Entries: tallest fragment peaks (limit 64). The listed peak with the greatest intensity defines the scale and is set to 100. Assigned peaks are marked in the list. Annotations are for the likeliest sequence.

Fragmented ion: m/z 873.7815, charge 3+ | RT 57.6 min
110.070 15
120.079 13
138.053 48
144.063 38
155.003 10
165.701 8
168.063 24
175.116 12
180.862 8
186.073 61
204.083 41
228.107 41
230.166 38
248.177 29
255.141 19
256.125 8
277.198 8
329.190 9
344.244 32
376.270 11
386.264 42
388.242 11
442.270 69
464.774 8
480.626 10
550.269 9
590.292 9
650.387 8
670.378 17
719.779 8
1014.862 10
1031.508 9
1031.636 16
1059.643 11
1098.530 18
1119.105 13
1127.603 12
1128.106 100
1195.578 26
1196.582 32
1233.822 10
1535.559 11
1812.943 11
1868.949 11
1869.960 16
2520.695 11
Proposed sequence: none found

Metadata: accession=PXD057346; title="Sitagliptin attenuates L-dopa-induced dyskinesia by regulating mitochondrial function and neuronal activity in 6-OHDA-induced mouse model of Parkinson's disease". Species of origin: Mus musculus. Sample details: run type: fraction series; material: striatum; mixed conditions: vehicle + L-dopa and sitagliptin + L-dopa; fraction: fraction 11. Digestion was done with trypsin. Spectra from Orbitrap Exploris 240, fragmentation method HCD.